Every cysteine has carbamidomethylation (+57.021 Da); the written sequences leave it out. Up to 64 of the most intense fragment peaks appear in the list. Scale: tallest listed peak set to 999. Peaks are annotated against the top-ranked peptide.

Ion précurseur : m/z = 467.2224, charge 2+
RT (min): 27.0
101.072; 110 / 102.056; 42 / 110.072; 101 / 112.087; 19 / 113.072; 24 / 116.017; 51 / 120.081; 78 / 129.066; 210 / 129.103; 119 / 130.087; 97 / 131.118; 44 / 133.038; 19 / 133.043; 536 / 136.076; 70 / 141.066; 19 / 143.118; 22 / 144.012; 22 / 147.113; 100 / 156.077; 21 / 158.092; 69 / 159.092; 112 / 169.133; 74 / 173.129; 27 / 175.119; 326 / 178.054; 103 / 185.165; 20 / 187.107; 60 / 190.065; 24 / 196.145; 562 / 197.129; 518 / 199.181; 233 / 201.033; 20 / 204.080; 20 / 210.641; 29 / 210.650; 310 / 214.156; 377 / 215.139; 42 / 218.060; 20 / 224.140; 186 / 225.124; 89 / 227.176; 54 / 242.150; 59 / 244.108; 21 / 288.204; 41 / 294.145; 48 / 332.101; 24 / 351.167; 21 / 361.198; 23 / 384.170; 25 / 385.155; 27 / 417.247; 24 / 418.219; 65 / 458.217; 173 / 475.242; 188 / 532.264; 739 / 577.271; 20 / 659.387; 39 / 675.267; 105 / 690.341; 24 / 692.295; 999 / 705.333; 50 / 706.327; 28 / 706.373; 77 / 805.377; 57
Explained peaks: {"y1": 175.12, "y2": 361.20, "y3": 418.22, "y4": 475.24, "y5": 532.26, "y6": 692.30, "y7": 805.38, "b2": 242.15, "y1-NH3": 158.09, "y6-NH3": 675.27, "b2-H2O": 224.14, "b2-NH3": 225.12, "b3-H2O": 384.17, "b3-NH3": 385.16, "a1": 101.07, "a2": 214.16, "p-H2O^2": 458.22, "int(CG-CO)": 190.07, "int(CG)": 218.06, "int(GW)": 244.11, "int(CGGG)": 332.10, "immonium R-NH3": 112.09, "immonium C(cam)": 133.04, "immonium W": 159.09}
Likeliest peptide: QICGGGWR
Match confidence: almost certain, 99%
Elemental formula: C39H60N14O11S | Backbone bonds with an ion: 7 of 7 | Observed mass: 932.430 Da | Stretches of unproven order: none

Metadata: The sample was taken from Macrostomum lignano. Footprint, tail tissue or PNA pull-down proteins reduced (DTT), alkylated (iodoacetamide), digested with trypsin, chymotrypsin, V8, LysC or LysN, ZipTip C18 cleanup; nano-HPLC C18 column coupled to Q Exactive. The sample: strain: DV1; material: tail tissue; extract: deglycosylated. Enzymatic digestion was performed using trypsin. Instrument and fragmentation method: Q Exactive, HCD.